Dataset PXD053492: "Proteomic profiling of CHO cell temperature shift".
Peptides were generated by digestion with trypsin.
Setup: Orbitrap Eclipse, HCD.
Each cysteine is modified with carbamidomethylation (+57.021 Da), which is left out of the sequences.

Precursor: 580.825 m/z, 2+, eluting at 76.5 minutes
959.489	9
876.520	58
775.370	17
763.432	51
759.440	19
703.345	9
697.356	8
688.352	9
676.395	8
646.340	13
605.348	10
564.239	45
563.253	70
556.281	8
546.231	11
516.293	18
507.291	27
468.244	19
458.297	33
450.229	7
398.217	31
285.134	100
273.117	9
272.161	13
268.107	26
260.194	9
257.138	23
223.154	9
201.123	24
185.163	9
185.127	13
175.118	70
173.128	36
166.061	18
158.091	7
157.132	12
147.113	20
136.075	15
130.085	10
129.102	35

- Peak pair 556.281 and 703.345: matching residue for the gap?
  The gap comes to 147.064. The residue that fits is phenylalanine (F), residue mass 147.068.

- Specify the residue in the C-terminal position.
  The residue is lysine (K).

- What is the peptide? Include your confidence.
  FHISAFPTLK
Est. probability: 0.99

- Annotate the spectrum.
  y1-H2O: 129.102
y1-NH3: 130.085
y1: 147.113
int. IS-CO: 173.128
int. IS: 201.123
a2: 257.138
y2: 260.194
int. ISA: 272.161
b2: 285.134
b3: 398.217
y4: 458.297
y9++: 507.291
b5: 556.281
y6: 676.395
b6: 703.345
y7: 763.432
y8: 876.520

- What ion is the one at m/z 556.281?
  m/z 556.281 = b5; the first 5 residues (FHISA), charge 1+.

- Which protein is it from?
  Protein disulfide-isomerase A5 (H671_4g11747, A0A061I5T5), residues 405 to 414 (other genes whose proteins hold it: 2).